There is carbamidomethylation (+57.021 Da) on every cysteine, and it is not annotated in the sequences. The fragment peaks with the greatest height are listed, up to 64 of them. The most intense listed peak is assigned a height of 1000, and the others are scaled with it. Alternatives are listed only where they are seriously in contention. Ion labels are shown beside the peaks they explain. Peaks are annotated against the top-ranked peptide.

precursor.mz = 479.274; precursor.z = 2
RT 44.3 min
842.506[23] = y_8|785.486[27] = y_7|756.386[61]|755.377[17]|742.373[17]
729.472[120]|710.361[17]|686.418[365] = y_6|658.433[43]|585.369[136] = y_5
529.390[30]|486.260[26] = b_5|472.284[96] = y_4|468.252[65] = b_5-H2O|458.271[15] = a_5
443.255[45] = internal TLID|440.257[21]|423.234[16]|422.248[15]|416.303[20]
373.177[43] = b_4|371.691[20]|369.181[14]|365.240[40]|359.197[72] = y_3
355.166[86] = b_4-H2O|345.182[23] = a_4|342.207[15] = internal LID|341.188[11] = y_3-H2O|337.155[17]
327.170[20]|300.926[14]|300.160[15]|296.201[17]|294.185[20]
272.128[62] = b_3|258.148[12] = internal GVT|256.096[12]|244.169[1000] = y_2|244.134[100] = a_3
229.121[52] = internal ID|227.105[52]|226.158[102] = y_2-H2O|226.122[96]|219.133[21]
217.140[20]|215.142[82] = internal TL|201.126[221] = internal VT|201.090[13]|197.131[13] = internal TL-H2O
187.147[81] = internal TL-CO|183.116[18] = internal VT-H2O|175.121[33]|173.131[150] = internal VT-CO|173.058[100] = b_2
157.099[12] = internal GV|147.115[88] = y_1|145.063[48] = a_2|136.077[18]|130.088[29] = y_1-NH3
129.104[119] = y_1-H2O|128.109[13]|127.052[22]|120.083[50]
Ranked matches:
#1 N(+0.98)GVTLIDPK - 0.80
#2 N(+0.98)GVTLLDPK - 0.20
These differ only by I and L, which have the same mass.
Neutral mass: 956.533 Da

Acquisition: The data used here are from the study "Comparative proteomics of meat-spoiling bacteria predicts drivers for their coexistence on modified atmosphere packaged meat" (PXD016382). Protein digestion was performed with trypsin. Measured on Q Exactive HF-X (HCD).